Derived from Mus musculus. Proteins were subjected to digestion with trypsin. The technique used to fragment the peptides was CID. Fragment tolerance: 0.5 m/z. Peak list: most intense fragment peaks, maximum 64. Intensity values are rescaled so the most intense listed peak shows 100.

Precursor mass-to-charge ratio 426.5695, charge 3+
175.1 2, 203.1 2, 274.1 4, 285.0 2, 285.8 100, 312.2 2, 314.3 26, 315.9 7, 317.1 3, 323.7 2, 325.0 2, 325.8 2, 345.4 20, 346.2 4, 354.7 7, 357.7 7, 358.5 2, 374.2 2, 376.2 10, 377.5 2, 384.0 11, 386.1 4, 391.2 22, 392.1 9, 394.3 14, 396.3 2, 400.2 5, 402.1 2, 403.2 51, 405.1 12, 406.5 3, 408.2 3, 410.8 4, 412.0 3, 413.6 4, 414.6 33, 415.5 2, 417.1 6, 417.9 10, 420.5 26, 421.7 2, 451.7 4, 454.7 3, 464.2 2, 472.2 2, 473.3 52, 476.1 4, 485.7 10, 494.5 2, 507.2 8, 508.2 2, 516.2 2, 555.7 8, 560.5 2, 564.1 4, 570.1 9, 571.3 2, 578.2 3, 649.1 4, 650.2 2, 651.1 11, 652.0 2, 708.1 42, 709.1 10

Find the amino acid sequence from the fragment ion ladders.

For the precursor at m/z 426.5695 in charge state 3+, the neutral mass is 1276.687 Da.

y series | from C-terminus | start H2O + H+ (19.018):
y1 376.2: +357.2 = K(+229.16)
y2 473.3: +97.1 = P
y3 570.1: +96.8 = P
What is left from the last y ion to MH+: 707.6 = an unread stretch

b ions, from the N-terminus, starting at a proton (1.007):
b ion 564.1: +563.1 = an unread stretch
b ion 651.1: +87.0 = S
b ion 708.1: +57.0 = G
Gap from the last b ion to MH+ - H2O: 551.6 = an unread stretch

The steps fix (563.1 Da)SGPPK[TMT6plex], where a mass stands for residues that they leave open.

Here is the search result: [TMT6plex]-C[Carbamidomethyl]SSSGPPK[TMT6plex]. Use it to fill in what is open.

[TMT6plex]-C[Carbamidomethyl]SS accounts for the 563.1 gap (calc. 563.258).
The whole peptide comes to 1276.685 Da, against 1276.687 measured.

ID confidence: highly likely, 95%
Explained peaks:
mz,ion
376.2,y(1)
473.3,y(2)
570.1,y(3)
285.8,y(3)^2
314.3,y(4)^2
357.7,y(5)^2
564.1,b(3)
651.1,b(4)
708.1,b(5)
403.2,b(6)^2
345.4,b(5)-H2O^2
394.3,b(6)-H2O^2
420.5,prec-H2O^3
571.3,y(3) iso1
652.0,b(4) iso1
709.1,b(5) iso1